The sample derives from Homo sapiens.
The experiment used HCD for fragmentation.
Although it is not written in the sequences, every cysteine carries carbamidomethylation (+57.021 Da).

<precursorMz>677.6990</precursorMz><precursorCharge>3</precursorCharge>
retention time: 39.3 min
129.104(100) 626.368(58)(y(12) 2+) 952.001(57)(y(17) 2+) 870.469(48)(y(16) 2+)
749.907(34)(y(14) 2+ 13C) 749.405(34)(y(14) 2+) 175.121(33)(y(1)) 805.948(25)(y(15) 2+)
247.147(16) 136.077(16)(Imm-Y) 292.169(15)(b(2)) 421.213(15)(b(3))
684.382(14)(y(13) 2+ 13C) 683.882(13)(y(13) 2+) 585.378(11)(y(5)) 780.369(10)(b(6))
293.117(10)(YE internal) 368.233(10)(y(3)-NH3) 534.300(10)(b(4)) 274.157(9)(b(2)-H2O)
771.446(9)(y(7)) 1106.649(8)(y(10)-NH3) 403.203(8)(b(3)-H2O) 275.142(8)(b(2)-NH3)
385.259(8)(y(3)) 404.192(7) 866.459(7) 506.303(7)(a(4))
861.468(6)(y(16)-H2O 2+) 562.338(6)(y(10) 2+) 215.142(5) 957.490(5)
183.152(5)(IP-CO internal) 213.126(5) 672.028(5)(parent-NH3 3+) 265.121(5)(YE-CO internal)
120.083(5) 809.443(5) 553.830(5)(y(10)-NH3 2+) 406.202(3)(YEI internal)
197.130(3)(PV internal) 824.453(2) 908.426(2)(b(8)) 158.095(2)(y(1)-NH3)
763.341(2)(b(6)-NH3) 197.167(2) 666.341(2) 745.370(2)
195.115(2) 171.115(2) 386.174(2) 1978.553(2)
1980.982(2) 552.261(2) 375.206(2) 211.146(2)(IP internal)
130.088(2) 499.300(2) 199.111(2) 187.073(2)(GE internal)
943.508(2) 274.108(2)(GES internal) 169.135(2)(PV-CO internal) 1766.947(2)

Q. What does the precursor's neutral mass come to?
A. Taking the proton mass 1.00728 off the m/z and then multiplying by 3 gives 2030.075 Da.

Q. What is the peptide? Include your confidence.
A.
* KYEIMDGAPVRGESIPIR	high

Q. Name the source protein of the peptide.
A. Vacuolar protein sorting-associated protein 26B (VPS26B, Q4G0F5), residues 230 to 247.

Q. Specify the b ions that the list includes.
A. b2, b3, b4, b6 and b8.